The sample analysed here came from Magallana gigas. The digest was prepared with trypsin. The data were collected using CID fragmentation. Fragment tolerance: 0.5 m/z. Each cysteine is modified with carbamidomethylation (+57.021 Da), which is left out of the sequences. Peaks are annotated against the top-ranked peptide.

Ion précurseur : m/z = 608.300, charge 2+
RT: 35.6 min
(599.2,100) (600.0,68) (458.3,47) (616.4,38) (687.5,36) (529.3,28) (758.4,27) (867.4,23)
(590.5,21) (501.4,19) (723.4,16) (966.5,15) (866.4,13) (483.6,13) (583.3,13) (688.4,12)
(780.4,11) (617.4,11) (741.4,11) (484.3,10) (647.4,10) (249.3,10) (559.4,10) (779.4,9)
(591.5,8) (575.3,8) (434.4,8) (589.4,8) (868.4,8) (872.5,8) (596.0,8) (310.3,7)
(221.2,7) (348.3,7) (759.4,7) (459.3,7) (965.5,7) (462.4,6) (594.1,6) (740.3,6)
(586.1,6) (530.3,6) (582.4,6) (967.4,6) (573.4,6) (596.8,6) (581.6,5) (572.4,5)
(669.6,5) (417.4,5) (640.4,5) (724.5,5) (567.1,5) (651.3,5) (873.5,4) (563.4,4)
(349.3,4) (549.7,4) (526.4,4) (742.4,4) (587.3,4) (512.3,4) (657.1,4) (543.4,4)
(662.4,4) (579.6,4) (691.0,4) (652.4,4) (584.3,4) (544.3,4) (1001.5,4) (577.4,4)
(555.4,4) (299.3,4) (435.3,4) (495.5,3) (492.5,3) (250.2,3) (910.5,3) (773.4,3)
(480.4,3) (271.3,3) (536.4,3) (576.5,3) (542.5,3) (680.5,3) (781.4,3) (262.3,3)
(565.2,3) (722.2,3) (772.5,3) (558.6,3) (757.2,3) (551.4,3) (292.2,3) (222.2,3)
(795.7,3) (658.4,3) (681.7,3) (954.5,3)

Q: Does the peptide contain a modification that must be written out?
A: Negative.

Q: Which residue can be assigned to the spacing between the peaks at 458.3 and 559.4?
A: Measured gap 101.1 versus residue mass 101.0: a match to threonine (T).

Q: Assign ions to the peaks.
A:
  262.3 y2
  458.3 y4
  559.4 y5
  616.4 y6
  687.5 y7
  872.5 y9
  1001.5 y10
  529.3 b5
  954.5 b10
  512.3 b5-17
  582.4 b6-18
  583.3 b6-17
  640.4 b7-17
  740.3 b8-18
  741.4 b8-17
  501.4 y10^2 or a5
  758.4 y8 or b8
  599.2 parent-18^2
  459.3 y4+i
  530.3 b5+i
  584.3 b6-17+i
  617.4 y6+i
  688.4 y7+i
  742.4 b8-17+i
  873.5 y9+i

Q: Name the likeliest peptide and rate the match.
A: DVENAAGTPVSR
Confidence: 99%